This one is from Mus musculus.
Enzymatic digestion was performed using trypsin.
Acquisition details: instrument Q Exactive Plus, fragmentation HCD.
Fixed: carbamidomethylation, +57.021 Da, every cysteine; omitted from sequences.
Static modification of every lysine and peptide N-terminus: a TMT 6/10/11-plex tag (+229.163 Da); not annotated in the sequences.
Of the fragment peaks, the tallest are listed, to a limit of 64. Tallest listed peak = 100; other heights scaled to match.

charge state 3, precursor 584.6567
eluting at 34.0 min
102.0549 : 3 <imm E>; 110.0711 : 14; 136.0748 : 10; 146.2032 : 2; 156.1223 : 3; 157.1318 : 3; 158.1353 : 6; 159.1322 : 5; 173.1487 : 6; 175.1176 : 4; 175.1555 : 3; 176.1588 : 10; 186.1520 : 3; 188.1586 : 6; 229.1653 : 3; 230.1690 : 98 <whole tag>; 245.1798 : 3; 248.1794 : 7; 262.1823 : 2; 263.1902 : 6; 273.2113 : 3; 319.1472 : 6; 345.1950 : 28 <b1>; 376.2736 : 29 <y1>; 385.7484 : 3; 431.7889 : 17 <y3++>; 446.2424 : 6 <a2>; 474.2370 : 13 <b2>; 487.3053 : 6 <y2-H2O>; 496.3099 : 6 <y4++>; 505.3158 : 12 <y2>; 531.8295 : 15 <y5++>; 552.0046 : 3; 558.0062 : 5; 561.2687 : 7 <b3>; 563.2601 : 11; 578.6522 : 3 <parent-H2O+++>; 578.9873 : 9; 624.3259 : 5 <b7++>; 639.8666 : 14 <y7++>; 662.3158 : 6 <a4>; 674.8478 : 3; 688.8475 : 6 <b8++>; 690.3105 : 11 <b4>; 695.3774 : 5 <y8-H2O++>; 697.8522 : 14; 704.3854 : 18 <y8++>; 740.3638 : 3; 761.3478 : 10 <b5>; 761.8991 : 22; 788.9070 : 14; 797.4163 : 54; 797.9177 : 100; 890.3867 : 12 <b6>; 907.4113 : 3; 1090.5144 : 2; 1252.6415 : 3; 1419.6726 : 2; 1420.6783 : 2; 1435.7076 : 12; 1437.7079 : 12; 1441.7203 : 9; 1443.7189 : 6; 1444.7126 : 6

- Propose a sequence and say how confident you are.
  DESEAEKEK - 0.99

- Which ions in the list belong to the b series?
  b1, b2, b3, b4, b5, b6, b7 and b8.

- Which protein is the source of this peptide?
  Protein RCC2 (Rcc2, Q8BK67), residues 500 to 508.